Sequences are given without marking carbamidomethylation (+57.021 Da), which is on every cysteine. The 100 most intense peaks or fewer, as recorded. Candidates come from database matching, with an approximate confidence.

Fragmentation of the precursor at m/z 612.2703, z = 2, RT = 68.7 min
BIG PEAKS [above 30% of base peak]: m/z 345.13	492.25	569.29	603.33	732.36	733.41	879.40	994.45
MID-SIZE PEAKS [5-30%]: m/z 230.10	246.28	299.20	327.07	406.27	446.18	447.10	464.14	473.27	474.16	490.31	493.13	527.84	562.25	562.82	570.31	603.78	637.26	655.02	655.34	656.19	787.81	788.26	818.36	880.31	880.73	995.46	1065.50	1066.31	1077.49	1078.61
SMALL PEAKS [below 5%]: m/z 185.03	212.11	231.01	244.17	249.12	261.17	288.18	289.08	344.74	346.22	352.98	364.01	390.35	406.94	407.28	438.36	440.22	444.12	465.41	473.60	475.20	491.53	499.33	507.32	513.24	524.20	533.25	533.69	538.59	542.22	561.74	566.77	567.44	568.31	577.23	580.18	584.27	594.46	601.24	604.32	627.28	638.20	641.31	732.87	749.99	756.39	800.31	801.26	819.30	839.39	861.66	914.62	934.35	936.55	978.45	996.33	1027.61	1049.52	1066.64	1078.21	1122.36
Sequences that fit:
- TGADFYYCVK 99%
Molecular formula: C56H78N12O17S | Calculated mass: 1222.5329 Da | Error: -5.6 ppm | Protein match: Elongation factor G, mitochondrial (AB1Y20_018952, A0AB34JSS2) | Taxon: Prymnesium parvum
Identified fragments: 212.11 b3-H2O, 230.10 b3, 246.28 y2, 327.07 b4-H2O, 345.13 b4, 406.27 y3, 464.14 a5, 474.16 b5-H2O, 475.20 b5-H2O iso1, 492.25 b5, 493.13 b5 iso1, 569.29 y4, 570.31 y4 iso1, 603.33 p-H2O 2+, 637.26 b6-H2O, 638.20 b6-H2O iso1, 655.34 b6, 732.36 y5, 800.31 b7-H2O, 818.36 b7, 819.30 b7 iso1, 879.40 y6, 880.31 y6 iso1, 978.45 b8, 994.45 y7, 995.46 y7 iso1, 1065.50 y8, 1066.31 y8 iso1, 1077.49 b9

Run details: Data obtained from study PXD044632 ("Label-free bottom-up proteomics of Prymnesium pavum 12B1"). The sample is from Prymnesium parvum. The sample: strain: 12B1; material: lyophilized cell pellet; extract: tryptic peptides (urea/SDS lysate). Digestion of the proteins employed trypsin. How were the spectra acquired? On Orbitrap Fusion, using CID. Fragment tolerance: 0.5 m/z.